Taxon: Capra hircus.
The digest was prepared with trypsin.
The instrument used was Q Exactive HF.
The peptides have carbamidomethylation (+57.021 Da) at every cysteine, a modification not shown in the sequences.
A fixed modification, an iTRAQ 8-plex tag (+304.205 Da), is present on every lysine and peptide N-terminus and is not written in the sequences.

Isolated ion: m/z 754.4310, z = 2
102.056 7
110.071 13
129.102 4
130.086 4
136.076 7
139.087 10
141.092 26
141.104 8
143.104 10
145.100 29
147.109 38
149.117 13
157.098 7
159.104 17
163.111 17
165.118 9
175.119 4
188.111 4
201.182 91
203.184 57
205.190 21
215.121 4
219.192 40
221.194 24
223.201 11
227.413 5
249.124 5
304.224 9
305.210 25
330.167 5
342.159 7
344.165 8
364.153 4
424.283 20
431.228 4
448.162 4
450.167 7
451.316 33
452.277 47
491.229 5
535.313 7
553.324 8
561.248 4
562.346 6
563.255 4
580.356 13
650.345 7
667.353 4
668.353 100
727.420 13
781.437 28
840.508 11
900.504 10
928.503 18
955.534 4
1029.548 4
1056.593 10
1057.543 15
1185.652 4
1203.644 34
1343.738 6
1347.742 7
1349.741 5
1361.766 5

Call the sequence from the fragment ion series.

Given a precursor m/z of 754.4310 and a charge of 2+, the neutral mass equals 1506.847 Da.

y-ion ladder, read starting at the C-terminus, from H2O plus a proton (19.018):
y1 451.316: +432.298 = K(+304.21)
y2 580.356: +129.040 = E
y3 727.420: +147.064 = F
y4 840.508: +113.088 = L/I
y5 955.534: +115.026 = D
The last y ion falls 552.32 short of MH+, which corresponds to a gap that fits F + T, after taking off the terminal +304.21 (order open)

b series, N-terminal residue first, counted from a proton (1.007):
b1 452.277: +451.270 = F with the terminal +304.21
b2 553.324: +101.047 = T
b3 668.353: +115.029 = D
b4 781.437: +113.084 = L/I
b5 928.503: +147.066 = F
b6 1057.543: +129.040 = E
From the last b ion up to MH+ less water: 432.30 = K(+304.21)

With a calculated mass of 1506.854 Da, FTDLFEK is the matched peptide. The mass differences alone cannot distinguish L from I.

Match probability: 99%
Interpreted peaks: imm E = 102.056 | intact tag = 305.210 | a1 = 424.283 | y1 = 451.316 | b1 = 452.277 | b2-H2O = 535.313 | b2 = 553.324 | y2-H2O = 562.346 | y2 = 580.356 | b3-H2O = 650.345 | b3 = 668.353 | y3 = 727.420 | b4 = 781.437 | y4 = 840.508 | a5 = 900.504 | b5 = 928.503 | y5 = 955.534 | a6 = 1029.548 | b6 = 1057.543